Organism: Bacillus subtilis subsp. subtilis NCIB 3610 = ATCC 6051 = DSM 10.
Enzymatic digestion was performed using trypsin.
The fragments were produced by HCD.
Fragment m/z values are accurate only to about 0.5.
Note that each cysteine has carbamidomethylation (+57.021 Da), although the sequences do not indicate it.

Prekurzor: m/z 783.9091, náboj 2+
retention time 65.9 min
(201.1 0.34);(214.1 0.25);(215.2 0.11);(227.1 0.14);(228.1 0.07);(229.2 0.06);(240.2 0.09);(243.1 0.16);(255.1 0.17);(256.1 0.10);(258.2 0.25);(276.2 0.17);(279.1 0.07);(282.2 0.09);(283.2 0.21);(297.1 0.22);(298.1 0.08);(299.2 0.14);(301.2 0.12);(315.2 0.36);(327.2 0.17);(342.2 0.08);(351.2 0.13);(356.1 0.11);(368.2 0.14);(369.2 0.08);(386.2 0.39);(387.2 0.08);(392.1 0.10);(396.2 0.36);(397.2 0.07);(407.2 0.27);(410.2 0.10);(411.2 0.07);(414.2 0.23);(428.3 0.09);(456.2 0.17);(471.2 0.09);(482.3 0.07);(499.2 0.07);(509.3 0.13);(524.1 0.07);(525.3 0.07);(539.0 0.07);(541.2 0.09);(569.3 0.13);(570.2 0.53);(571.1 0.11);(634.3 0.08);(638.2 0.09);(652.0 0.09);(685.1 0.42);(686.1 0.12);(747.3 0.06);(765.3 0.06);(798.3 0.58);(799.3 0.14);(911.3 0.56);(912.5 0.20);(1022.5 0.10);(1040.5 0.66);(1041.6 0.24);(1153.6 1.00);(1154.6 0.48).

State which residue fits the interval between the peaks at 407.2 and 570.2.
The step is 163.0; tyrosine (Y) has residue mass 163.1 and matches it.

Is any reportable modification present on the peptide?
No, nothing to report.

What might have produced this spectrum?
SIGGVLEILDYMEK [near certain]

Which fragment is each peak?
276.2 y2 +EK
407.2 y3 +M
570.2 y4 +Y
685.1 y5 +D
798.3 y6 +L
911.3 y7 +I
456.2 y7^2
1040.5 y8 +E
1153.6 y9 +L
201.1 b2 +SI
258.2 b3 +G
315.2 b4 +G
414.2 b5 +V
1022.5 y8-18
240.2 b3-18
297.1 b4-18
396.2 b5-18
509.3 b6-18
386.2 a5
571.1 y4 13C
686.1 y5 13C
799.3 y6 13C
912.5 y7 13C
1041.6 y8 13C
1154.6 y9 13C

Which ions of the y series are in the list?
y2, y3, y4, y5, y6, y7, y8 and y9.

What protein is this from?
Maltose-6'-phosphate glucosidase (glvA, P54716), residues 124 to 137.

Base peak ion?
The ion at m/z 1153.6 is y9, corresponding to the last 9 residues (LEILDYMEK), charge 1+.